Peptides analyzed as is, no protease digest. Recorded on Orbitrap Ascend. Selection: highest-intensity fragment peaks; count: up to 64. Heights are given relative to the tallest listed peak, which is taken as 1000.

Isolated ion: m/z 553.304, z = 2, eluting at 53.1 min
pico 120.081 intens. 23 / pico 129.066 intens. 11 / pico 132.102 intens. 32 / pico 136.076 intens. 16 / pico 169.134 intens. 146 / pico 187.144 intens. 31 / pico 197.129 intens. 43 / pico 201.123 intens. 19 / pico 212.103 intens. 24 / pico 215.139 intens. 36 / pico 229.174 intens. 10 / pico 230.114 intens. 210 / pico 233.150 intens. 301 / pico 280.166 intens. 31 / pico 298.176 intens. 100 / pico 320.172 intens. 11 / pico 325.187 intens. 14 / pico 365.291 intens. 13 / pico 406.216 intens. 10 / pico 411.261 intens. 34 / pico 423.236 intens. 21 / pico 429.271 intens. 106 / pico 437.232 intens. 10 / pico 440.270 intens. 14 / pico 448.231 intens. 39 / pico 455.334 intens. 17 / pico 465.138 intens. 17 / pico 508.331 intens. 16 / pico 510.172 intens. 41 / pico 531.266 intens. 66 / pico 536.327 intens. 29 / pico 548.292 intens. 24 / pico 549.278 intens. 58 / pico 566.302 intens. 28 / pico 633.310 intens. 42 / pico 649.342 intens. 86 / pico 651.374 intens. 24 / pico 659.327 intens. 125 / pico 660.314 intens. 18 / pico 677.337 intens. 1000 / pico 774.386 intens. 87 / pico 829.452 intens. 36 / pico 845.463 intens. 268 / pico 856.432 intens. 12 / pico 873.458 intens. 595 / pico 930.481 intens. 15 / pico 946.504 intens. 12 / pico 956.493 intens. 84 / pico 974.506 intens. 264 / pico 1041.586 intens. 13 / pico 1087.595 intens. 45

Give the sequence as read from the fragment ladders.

The precursor ion at m/z 553.304 carries charge 2+, so its neutral mass is 1104.593 Da.

y ions, from the C-terminus, starting at water plus a proton (19.018):
y1 132.102: +113.084 = L/I
y2 233.150: +101.048 = T
y4 429.271: +196.121 = a gap, perhaps P + V
How far from the last y ion to MH+? 676.33 = unidentified residues

Stepping through the b ions from the N-terminus, beginning from a proton (1.007):
b2 320.172: +319.165 = a gap, perhaps R + Y
b3 448.231: +128.059 = Q
b4 549.278: +101.047 = T
b5 677.337: +128.059 = Q
b6 774.386: +97.049 = P
b7 873.458: +99.072 = V
b8 974.506: +101.048 = T
The whole peptide (MH+ - H2O) lies 113.08 above the last b ion, matching L/I

Sequence with mass gaps: [gap 319.165]QTQPVTL. Read L as L or I.

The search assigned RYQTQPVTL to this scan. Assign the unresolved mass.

RY weighs 319.164, for the gap of 319.165.
The whole peptide comes to 1104.593 Da, against 1104.593 measured.

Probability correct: 99%
Interpreted peaks:
| m/z | ion |
|---|---|
| 677.337 | b5 |
| 873.458 | b7 |
| 233.150 | y2 |
| 845.463 | a7 |
| 974.506 | b8 |
| 230.114 | internal QT |
| 169.134 | internal PV-CO |
| 659.327 | b5-H2O |
| 429.271 | y4 |
| 298.176 | internal PVT |
| 774.386 | b6 |
| 649.342 | a5 |
| 956.493 | b8-H2O |
| 531.266 | b4-H2O |
| 549.278 | b4 |
| 197.129 | internal PV |
| 448.231 | b3 |
| 215.139 | y2-H2O |
| 411.261 | y4-H2O |
| 132.102 | y1 |
| 280.166 | internal PVT-H2O |
| 212.103 | internal QT-H2O |
| 201.123 | internal VT |
| 660.314 | b5-NH3 |
| 136.076 | immonium Y |
| 325.187 | internal QPV |
| 856.432 | b7-NH3 |
| 320.172 | b2 |
| 437.232 | b7++ |